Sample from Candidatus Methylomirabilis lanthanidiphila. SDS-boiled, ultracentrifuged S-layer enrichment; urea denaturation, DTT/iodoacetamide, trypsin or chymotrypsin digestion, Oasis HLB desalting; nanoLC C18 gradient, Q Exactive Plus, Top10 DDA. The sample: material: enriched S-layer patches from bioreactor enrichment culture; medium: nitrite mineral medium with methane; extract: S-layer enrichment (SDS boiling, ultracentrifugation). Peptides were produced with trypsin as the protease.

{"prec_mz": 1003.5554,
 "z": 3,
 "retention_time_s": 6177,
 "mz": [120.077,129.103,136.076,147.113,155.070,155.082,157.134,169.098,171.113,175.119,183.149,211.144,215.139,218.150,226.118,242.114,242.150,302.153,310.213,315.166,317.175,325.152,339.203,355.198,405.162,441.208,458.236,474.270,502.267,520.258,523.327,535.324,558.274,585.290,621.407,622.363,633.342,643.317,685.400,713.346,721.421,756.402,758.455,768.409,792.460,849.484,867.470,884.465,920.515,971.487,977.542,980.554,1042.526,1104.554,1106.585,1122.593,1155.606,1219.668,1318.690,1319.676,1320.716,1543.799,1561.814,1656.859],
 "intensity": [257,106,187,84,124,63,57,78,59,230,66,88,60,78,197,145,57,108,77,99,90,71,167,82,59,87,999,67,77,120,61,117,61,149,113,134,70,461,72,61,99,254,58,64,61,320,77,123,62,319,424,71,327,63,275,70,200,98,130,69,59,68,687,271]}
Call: TASLPIVAAAGGMVIPAGLYLASQLGQPGER 0.90
PTMs: none
Chemical formula: C134H222N36O40S
Theoretical neutral mass: 3007.6165 Da
Precursor mass error: +9.3 ppm
Matched intensity: 51%
Bond coverage: 10 of 30
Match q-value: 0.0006
Organism: Candidatus Methylomirabilis
Observed mass: 3007.644 Da
Order taken from the database: T1-I15, P16-L19, G26-Q27, P28-E30
Labelled peaks: 136.076 = Y immonium, 155.082 = b2-H2O, 169.098 = internal PA, 171.113 = internal VA, 175.119 = y1, 183.149 = internal LP-CO, 211.144 = internal LP, 226.118 = internal QP, 242.114 = b3-H2O, 242.150 = internal QL, 310.213 = internal PIV, 339.203 = internal IPAG, 355.198 = b4-H2O, 441.208 = y4-NH3, 458.236 = y4, 502.267 = internal PAGLY, 523.327 = internal PIVAAA, 643.317 = y6, 756.402 = y7, 884.465 = y8, 971.487 = y9, 1042.526 = y10, 1122.593 = b13-H2O, 1155.606 = y11, 1318.690 = y12, 1656.859 = y16